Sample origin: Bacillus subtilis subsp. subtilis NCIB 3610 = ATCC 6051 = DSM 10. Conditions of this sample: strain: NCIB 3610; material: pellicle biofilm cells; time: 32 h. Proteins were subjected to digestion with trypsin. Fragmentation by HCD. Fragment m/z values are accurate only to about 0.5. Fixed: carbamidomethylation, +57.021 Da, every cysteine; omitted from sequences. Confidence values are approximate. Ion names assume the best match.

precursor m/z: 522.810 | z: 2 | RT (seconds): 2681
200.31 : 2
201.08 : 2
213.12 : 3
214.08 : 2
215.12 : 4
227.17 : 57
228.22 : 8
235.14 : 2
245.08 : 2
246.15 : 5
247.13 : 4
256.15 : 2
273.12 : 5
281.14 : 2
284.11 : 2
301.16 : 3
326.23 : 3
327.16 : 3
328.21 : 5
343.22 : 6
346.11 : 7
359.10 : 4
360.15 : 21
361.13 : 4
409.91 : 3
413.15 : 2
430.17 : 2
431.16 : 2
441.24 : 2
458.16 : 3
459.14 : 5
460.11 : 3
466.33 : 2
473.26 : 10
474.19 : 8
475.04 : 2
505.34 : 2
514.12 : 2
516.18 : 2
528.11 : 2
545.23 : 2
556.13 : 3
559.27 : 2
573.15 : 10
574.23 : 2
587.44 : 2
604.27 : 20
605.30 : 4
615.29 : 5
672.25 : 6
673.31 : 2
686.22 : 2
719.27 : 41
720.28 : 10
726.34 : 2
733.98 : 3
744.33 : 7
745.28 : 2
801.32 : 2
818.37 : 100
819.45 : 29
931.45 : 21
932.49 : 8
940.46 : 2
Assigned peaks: 246.15 = y2 +VK; 360.15 = y3 +N; 473.26 = y4 +I; 604.27 = y5 +M; 719.27 = y6 +D; 818.37 = y7 +V; 931.45 = y8 +L; 227.17 = b2 +IL; 326.23 = b3 +V; 441.24 = b4 +D; 343.22 = y3-17; 801.32 = y7-17; 361.13 = y3 isotope; 605.30 = y5 isotope; 720.28 = y6 isotope; 819.45 = y7 isotope; 932.49 = y8 isotope
Possible identities: {"ILVDMINVK": "firm"}
Molecular formula: C47H85N11O13S | Calculated monoisotopic mass: 1043.6049 Da | Matched intensity: 69% | Backbone bonds with an ion: 7 of 8 | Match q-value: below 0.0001 | Observed mass: 1043.605 Da | Order not fixed by the main ion series: V8-K9